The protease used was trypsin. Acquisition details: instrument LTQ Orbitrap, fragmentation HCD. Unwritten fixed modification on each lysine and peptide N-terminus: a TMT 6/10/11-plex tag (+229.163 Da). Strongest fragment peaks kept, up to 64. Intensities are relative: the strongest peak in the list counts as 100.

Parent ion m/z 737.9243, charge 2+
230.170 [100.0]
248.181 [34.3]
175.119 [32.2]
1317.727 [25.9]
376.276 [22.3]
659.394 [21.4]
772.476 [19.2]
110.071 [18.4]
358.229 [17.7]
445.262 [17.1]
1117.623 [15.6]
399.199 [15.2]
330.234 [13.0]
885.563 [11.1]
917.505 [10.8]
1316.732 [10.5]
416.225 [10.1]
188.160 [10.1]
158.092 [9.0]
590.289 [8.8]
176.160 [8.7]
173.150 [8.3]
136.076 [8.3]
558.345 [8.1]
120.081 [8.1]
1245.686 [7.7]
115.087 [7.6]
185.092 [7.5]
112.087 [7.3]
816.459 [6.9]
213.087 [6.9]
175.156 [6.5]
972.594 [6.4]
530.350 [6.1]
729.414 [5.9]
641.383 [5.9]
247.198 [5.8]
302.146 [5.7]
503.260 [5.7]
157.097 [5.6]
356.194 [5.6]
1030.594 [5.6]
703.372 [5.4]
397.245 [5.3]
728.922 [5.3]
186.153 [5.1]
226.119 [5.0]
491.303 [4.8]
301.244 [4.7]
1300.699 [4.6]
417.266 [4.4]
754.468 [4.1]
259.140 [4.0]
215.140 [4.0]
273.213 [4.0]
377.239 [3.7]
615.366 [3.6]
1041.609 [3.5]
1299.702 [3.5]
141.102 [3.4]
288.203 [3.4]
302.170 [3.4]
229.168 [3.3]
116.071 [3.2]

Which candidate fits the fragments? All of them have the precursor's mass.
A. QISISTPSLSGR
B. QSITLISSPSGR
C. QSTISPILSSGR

B, i.e. QSITLISSPSGR. Looking at matched b and y ions, we get 5 for A, 16 for B and 8 for C.

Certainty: very strong, 99%
Identified fragments:
175.119  y1
416.225  y4
503.260  y5
590.289  y6
703.372  y7
816.459  y8
917.505  y9
1030.594  y10
1117.623  y11
358.229  b1
445.262  b2
558.345  b3
659.394  b4
772.476  b5
885.563  b6
972.594  b7
158.092  y1-NH3
302.146  y3-NH3
399.199  y4-NH3
641.383  b4-H2O
754.468  b5-H2O
1041.609  b8-H2O
330.234  a1
417.266  a2
530.350  a3
728.922  prec-H2O 2+
729.414  prec-NH3 2+
157.097  internal SP-CO
185.092  internal SP
215.140  internal IT
302.170  internal SIT
112.087  Imm-R-NH3
230.170  whole tag